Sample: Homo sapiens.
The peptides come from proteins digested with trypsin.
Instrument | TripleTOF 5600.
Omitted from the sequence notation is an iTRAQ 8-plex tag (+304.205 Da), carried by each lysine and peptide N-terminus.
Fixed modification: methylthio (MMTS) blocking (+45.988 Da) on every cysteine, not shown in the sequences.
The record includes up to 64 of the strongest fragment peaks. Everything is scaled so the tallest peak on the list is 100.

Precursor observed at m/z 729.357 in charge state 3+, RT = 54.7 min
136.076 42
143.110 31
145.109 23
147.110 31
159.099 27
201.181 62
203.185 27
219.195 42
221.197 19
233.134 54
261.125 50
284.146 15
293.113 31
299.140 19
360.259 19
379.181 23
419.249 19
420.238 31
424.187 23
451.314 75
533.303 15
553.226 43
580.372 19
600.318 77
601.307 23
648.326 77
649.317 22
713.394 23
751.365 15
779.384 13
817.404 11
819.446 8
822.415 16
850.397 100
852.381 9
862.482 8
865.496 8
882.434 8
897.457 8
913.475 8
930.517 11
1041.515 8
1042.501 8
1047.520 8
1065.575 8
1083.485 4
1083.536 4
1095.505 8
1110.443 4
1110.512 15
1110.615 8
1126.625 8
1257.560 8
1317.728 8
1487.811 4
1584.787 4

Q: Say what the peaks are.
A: y1 +K at 451.314, y2 +C at 600.318, y3 +L at 713.394, y5 +EA at 913.475, b1 +D at 420.238, b3 +NN at 648.326, b5 +MA at 850.397, b7 +PY at 1110.512, internal PYY at 424.187, internal PYYE at 553.226, imm. Y at 136.076

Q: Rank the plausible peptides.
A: DNNMAPYYEALCK (0.99)

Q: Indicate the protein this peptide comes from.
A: 26S proteasome non-ATPase regulatory subunit 6 (PSMD6, Q15008), residues 47 to 59.

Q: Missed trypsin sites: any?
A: No, none.